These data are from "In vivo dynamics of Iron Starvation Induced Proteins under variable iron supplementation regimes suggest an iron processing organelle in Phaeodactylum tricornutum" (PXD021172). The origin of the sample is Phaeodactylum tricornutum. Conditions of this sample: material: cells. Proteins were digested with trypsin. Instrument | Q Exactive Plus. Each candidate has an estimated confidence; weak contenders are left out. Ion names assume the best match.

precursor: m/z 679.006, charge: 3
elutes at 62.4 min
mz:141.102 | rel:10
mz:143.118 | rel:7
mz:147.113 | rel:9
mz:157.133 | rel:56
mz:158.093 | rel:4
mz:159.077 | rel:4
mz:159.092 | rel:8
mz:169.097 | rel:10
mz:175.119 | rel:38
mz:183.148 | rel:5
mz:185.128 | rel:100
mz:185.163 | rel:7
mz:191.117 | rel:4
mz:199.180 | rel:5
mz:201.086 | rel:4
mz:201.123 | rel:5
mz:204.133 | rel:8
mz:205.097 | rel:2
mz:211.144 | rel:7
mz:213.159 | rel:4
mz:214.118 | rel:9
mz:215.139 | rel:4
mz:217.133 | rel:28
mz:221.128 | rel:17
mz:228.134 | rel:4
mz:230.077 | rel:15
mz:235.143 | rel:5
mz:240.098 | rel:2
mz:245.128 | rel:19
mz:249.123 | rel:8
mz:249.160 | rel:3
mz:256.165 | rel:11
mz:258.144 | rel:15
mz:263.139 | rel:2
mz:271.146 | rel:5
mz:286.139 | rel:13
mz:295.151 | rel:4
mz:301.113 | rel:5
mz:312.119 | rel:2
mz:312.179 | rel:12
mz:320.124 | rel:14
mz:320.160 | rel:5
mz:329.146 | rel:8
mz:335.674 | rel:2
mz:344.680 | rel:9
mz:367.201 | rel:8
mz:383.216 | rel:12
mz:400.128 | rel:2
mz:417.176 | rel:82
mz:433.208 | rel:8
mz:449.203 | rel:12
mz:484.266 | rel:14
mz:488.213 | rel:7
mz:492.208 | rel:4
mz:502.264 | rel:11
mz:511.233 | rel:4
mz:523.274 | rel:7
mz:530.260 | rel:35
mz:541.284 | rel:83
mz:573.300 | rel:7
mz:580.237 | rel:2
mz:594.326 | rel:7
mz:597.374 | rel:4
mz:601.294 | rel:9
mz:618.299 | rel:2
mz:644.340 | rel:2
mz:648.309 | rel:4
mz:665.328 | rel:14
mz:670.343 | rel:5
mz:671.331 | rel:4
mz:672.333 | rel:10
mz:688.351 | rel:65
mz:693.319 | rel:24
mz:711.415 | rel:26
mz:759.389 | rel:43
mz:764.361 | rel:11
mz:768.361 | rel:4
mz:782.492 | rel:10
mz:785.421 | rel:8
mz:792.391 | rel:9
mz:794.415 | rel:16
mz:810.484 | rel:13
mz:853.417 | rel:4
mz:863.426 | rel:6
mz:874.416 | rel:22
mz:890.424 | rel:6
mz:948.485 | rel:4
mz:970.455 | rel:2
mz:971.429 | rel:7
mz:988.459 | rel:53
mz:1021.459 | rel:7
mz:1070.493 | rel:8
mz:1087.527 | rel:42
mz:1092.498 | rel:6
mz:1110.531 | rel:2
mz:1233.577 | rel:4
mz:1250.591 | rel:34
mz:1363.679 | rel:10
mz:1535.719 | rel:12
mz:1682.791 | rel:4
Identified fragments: 141.102 -> int AP-28, 157.133 -> a(2), 158.093 -> y(1)-17, 159.077 -> int GT, 169.097 -> int AP, 175.119 -> y(1), 185.128 -> b(2), 205.097 -> int FG, 214.118 -> int VN, 217.133 -> int PF-28, 230.077 -> int ND, 235.143 -> int YV-28, 245.128 -> int PF, 256.165 -> b(3), 258.144 -> int D[+57.0215]L-28, 263.139 -> int YV, 271.146 -> y(5)^2, 286.139 -> int D[+57.0215]L, 295.151 -> y(2)-17, 301.113 -> int NDA, 312.179 -> y(2), 320.124 -> int FD[+57.0215], 329.146 -> int VND, 335.674 -> y(6)-18^2, 344.680 -> y(6)^2, 383.216 -> y(3), 417.176 -> int PFD[+57.0215], 433.208 -> int FD[+57.0215]L, 449.203 -> int D[+57.0215]LY, 484.266 -> y(4), 488.213 -> int APFD[+57.0215], 492.208 -> int YVND, 523.274 -> y(5)-18, 530.260 -> int PFD[+57.0215]L, 541.284 -> y(5), 644.340 -> a(6), 670.343 -> y(6)-18, 671.331 -> y(6)-17, 672.333 -> b(6), 688.351 -> y(6), 693.319 -> int PFD[+57.0215]LY, 759.389 -> y(7), 768.361 -> y(13)^2, 785.421 -> b(7), 792.391 -> int PFD[+57.0215]LYV, 874.416 -> y(8), 890.424 -> y(15)^2, 948.485 -> b(8), 970.455 -> y(9)-18, 971.429 -> y(9)-17, 988.459 -> y(9), 1070.493 -> y(10)-17, 1087.527 -> y(10), 1250.591 -> y(11), 1363.679 -> y(12), 1535.719 -> y(13), 1682.791 -> y(14)
Best match: LAAPFD[+57.0215]LYVNDAFGTAHR, good, 90%
PTMs: carbamidomethylation on D6
Molecular formula: C93H135N25O27
Theoretical neutral mass: 2033.9959 Da
Matched intensity: 78%
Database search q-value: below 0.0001
Protein match: Phosphoglycerate kinase (PGK1, Q9M7P7)
Location: 177-194
Protein's organism: Phaeodactylum tricornutum
Order not fixed by the main ion series: L1-A2